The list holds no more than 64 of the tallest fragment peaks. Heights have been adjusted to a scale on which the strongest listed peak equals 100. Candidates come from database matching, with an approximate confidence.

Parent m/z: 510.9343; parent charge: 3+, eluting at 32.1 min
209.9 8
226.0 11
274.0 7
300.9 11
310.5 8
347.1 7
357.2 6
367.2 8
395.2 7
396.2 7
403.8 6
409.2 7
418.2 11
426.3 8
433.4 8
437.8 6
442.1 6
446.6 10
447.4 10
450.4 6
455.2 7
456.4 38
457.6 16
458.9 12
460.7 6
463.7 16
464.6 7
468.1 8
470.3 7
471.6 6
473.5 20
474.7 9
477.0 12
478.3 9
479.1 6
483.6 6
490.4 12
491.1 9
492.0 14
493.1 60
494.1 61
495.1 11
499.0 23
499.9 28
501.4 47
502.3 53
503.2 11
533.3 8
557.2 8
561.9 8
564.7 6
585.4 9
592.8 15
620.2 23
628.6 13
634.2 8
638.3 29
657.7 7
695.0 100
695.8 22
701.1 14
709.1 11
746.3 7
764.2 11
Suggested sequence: AALSRPDSLSDATAR
Match probability: 99%
Mods: none
Mass error: +0.8 ppm
Bonds covered: 8 of 14
Residues the ladder does not order: S4-P6, D7-S8, T13-R15
Fragment annotation:
209.9 8 unassigned
226.0 11 unassigned
274.0 7 unassigned
300.9 11 unassigned
310.5 8 unassigned
347.1 7 y3
357.2 6 unassigned
367.2 8 y7^2
395.2 7 unassigned
396.2 7 unassigned
403.8 6 unassigned
409.2 7 unassigned
418.2 11 y4
426.3 8 unassigned
433.4 8 unassigned
437.8 6 unassigned
442.1 6 unassigned
446.6 10 unassigned
447.4 10 unassigned
450.4 6 unassigned
455.2 7 unassigned
456.4 38 b9^2
457.6 16 unassigned
458.9 12 unassigned
460.7 6 unassigned
463.7 16 y13^3
464.6 7 unassigned
468.1 8 y9^2
470.3 7 unassigned
471.6 6 unassigned
473.5 20 unassigned
474.7 9 unassigned
477.0 12 unassigned
478.3 9 unassigned
479.1 6 unassigned
483.6 6 unassigned
490.4 12 unassigned
491.1 9 unassigned
492.0 14 unassigned
493.1 60 unassigned
494.1 61 unassigned
495.1 11 unassigned
499.0 23 unassigned
499.9 28 b10^2
501.4 47 unassigned
502.3 53 unassigned
503.2 11 unassigned
533.3 8 y5
557.2 8 b11^2
561.9 8 unassigned
564.7 6 unassigned
585.4 9 unassigned
592.8 15 b12^2
620.2 23 y6
628.6 13 unassigned
634.2 8 unassigned
638.3 29 y12^2
657.7 7 unassigned
695.0 100 y13^2
695.8 22 unassigned
701.1 14 unassigned
709.1 11 unassigned
746.3 7 unassigned
764.2 11 unassigned

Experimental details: Protein cleavage by trypsin. Fragmented by CID. Fragment tolerance: 0.5 m/z.